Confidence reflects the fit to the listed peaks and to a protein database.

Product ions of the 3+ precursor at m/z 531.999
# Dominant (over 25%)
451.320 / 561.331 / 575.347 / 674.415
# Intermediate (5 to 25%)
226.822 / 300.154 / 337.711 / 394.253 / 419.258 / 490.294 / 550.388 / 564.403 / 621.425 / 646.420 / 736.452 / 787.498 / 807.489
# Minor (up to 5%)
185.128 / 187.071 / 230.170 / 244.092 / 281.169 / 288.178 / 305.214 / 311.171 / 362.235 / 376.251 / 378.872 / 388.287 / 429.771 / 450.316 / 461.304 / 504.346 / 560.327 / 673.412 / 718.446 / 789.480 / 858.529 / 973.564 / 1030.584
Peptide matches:
1. (tmtpro)-ANALLADGLK(tmtpro) | 90%
2. (tmtpro)-GVNVLADAVK(tmtpro) | 5%
Different peptides fit this precursor.
Mods: a TMTpro tag on the N-terminus and a TMTpro tag on K10 | Monoisotopic mass: 1592.9747 Da | Matched intensity: 73% | Bond coverage: 9 of 9 | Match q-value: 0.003 | Observed mass: 1592.975 Da | Residues the ladder does not order: none
Interpreted peaks for the first candidate: 451.32 [y1+] | 564.40 [y2+] | 621.43 [y3+] | 736.45 [y4+] | 807.49 [y5+] | 376.25 [b1+] | 490.29 [b2+] | 561.33 [b3+] | 674.42 [b4+] | 787.50 [b5+] | 858.53 [b6+] | 973.56 [b7+] | 1030.58 [b8+] | 718.45 [y4-H2O+] | 789.48 [y5-H2O+] | 646.42 [a4+] | 185.13 [internal-AL] | 187.07 [internal-AD] | 244.09 [internal-ADG] | 300.15 [internal-LAD] | 305.21 [cleaved tag]

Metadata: The sample was digested using trypsin. The mass spectrometer was Orbitrap Fusion Lumos.